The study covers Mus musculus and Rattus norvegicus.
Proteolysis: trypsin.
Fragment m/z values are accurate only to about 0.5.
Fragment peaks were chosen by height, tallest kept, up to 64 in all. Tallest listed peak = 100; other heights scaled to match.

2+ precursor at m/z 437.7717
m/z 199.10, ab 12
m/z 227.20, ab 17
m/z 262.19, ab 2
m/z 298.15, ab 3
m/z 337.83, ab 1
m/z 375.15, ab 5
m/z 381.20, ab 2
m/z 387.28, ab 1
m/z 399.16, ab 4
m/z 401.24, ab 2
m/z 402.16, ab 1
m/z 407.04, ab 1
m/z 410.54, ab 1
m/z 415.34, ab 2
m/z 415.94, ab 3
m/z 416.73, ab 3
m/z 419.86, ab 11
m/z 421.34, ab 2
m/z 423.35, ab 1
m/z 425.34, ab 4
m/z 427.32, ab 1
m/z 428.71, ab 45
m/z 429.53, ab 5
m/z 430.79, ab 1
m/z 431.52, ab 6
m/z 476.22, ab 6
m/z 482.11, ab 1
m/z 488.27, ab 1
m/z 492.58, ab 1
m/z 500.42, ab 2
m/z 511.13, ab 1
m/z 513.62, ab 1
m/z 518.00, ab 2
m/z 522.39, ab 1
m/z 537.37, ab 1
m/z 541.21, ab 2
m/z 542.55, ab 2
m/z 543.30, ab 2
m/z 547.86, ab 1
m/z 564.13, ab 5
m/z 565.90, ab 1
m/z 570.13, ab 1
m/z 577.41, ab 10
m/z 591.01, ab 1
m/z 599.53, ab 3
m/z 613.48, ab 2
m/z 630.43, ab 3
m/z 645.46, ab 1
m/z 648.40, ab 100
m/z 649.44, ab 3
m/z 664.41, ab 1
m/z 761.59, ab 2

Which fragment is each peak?
199.10 is a2 | 227.20 is b2 | 262.19 is y2 | 298.15 is b3 | 375.15 is y3 | 399.16 is b4 | 428.71 is p-H2O^2+ | 476.22 is y4 | 500.42 is b5 | 577.41 is y5 | 613.48 is b6 | 630.43 is y6-H2O | 648.40 is y6 | 649.44 is y6 isotope

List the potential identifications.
{"IIATTLSR": "99%"}